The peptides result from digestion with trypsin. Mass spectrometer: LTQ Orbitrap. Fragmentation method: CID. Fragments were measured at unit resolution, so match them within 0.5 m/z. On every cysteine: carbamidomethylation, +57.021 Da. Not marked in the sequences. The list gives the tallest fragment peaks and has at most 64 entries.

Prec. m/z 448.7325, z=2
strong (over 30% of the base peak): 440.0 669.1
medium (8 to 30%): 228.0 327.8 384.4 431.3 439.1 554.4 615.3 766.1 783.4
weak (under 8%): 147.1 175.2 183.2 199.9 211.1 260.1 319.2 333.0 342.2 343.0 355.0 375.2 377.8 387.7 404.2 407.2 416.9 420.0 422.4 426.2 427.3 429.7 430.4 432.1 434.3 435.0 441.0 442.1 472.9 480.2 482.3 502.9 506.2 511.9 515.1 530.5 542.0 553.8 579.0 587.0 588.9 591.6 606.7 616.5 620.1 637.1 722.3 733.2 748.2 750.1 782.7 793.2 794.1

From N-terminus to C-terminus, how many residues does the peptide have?
The peptide is 7 residues long.

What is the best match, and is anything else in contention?
LNDFM(ox)LK [99%]

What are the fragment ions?
147.1 → y(1)
211.1 → b(2)-NH3
228.0 → b(2)
260.1 → y(2)
407.2 → y(3)
440.0 → precursor-H2O^2
554.4 → y(4)
637.1 → b(5)
669.1 → y(5)
783.4 → y(6)

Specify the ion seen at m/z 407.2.
That's y(3) at m/z 407.2, in other words the last 3 residues (MLK), charge 1+.

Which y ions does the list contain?
y1, y2, y3, y4, y5 and y6.